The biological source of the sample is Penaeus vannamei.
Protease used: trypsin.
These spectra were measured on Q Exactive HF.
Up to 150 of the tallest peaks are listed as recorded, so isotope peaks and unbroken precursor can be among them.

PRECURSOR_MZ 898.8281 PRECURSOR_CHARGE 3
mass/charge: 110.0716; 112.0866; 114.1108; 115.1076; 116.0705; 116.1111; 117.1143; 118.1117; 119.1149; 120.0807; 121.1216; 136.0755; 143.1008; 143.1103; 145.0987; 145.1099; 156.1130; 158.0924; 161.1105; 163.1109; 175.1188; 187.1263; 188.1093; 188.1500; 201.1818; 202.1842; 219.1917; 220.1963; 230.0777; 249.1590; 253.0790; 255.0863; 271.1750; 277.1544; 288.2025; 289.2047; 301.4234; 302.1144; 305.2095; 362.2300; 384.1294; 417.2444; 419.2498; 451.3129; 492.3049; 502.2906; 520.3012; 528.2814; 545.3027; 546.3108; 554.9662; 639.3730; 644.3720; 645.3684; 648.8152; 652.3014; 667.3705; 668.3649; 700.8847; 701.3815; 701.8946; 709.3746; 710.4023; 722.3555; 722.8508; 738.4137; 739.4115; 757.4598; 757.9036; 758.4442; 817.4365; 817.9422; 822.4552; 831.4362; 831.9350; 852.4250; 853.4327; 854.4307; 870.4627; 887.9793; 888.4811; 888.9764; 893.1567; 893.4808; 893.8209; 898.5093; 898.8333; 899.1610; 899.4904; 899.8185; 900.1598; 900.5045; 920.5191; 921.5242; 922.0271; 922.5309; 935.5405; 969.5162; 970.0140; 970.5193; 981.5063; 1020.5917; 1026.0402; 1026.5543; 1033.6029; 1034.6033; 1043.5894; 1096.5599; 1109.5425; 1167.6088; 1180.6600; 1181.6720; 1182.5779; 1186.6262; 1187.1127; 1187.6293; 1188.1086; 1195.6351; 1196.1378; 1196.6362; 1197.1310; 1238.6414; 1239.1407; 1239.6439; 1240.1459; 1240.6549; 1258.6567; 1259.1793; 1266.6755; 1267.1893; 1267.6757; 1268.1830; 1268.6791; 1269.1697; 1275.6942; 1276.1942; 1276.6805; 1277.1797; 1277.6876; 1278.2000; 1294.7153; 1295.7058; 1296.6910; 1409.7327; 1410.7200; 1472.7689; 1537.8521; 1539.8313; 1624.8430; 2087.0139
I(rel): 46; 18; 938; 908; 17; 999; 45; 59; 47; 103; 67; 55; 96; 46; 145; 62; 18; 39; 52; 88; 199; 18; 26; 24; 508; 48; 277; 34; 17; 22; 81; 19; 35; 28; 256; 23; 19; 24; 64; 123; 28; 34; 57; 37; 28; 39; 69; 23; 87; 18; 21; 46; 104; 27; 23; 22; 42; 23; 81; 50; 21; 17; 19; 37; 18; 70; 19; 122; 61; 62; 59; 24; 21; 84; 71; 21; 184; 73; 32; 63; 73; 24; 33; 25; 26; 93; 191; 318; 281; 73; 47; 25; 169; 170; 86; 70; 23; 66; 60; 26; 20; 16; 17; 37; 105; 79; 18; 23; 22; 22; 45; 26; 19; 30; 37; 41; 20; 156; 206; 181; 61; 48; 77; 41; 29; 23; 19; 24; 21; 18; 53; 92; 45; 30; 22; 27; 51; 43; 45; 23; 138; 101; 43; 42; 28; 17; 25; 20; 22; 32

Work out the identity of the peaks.
y1 175.1188, y2 288.2025, y3 417.2444, y4 545.3027, y5 644.3720, y6 757.4598, y7 920.5191, y8 1033.6029, y9 1180.6600, y10 1294.7153, y11 1409.7327, y12++ 921.5242, b1 362.2300, b2 419.2498, b3 520.3012, b4 667.3705, b5 738.4137, b6 853.4327, b8++ 700.8847, b9++ 757.9036, b10++ 831.4362, b11++ 887.9793, b12++ 969.5162, y1-NH3 158.0924, y2-NH3 271.1750, y4-NH3 528.2814, b3-H2O 502.2906, b16-NH3++ 1195.6351, a3 492.3049, a4 639.3730, precursor-NH3+++ 893.1567, int(DN) 230.0777, int(LY-CO) 249.1590, int(LY) 277.1544, R-NH3 immonium 112.0866, Y immonium 136.0755, intact tag 305.2095, reporter 114.1108, reporter 115.1076, reporter 116.1111, reporter 117.1143, reporter 118.1117, reporter 119.1149, reporter 121.1216, y2 isotope 289.2047, y4 isotope 546.3108, b8++ isotope 701.3815, b5 isotope 739.4115, b10++ isotope 831.9350, b6 isotope 854.4307, b11++ isotope 888.4811, b11++ 2nd isotope 888.9764, y12++ isotope 922.0271, y12++ 2nd isotope 922.5309, b12++ isotope 970.0140, b12++ 2nd isotope 970.5193, y8 isotope 1034.6033, y9 isotope 1181.6720, b16-NH3++ isotope 1196.1378, b16-NH3++ 2nd isotope 1196.6362, b16-NH3++ 3rd isotope 1197.1310

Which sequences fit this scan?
{"[iTRAQ8plex]-GGTFADK[iTRAQ8plex]DNFLYLVQELR": "confident, 99%"}

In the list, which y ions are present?
y1, y2, y3, y4, y5, y6, y7, y8, y9, y10, y11 and y12.

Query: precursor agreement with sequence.
The expected m/z is 898.8286, making the error -0.5 ppm.

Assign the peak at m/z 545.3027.
Identity of m/z 545.3027: y4 - the last 4 residues (QELR), charge 1+.